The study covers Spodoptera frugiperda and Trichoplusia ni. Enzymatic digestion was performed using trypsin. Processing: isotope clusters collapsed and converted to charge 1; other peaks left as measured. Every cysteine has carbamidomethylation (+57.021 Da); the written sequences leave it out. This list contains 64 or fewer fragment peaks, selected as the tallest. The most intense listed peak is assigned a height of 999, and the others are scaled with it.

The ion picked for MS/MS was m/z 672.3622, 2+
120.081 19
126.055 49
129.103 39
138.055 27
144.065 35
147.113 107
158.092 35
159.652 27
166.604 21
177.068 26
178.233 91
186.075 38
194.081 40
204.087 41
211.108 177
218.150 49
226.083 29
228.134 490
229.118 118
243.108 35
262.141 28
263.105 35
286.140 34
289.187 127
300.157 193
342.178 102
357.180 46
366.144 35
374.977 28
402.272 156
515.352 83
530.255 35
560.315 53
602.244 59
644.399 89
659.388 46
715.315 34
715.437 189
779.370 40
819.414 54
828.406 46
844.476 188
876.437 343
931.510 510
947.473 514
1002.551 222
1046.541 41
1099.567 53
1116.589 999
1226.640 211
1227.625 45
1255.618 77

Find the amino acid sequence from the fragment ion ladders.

Taking the precursor at m/z 672.3622 with its charge of 2+, we get a neutral mass of 1342.710 Da.

From the C-terminus, the y series, with water plus one proton (19.018) as its origin:
y1 147.113: +128.095 = K
y2 218.150: +71.037 = A
y3 289.187: +71.037 = A
y4 402.272: +113.085 = L/I
y5 515.352: +113.080 = L/I
y6 644.399: +129.047 = E
y7 715.437: +71.038 = A
y8 844.476: +129.039 = E
y9 931.510: +87.034 = S
y10 1002.551: +71.041 = A
y11 1116.589: +114.038 = N
Subtracting the last y ion from MH+: 227.13 = a gap that may be A + R, or L/I + N, or Q + V (this step gives no order)

The b series is read from the N-terminus and starts from a proton (1.007):
b2 228.134: +227.127 = a gap that may be A + R, or L/I + N, or Q + V (this step gives no order)
b3 342.178: +114.044 = N

The steps fix (227.127 Da)NASEAELLAAK, where a mass stands for residues that they leave open. Leu and Ile weigh the same, so both are written L.

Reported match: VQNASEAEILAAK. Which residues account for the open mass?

Gap 227.127 -> VQ (227.127)
Total: 1342.709 Da calculated, 1342.710 Da from the precursor.

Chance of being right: 99%
Assigned peaks:
147.113 y1
218.150 y2
289.187 y3
402.272 y4
515.352 y5
644.399 y6
715.437 y7
844.476 y8
931.510 y9
1002.551 y10
1116.589 y11
228.134 b2
342.178 b3
129.103 y1-H2O
1099.567 y11-NH3
1226.640 y12-H2O
1227.625 y12-NH3
211.108 b2-NH3
243.108 internal QN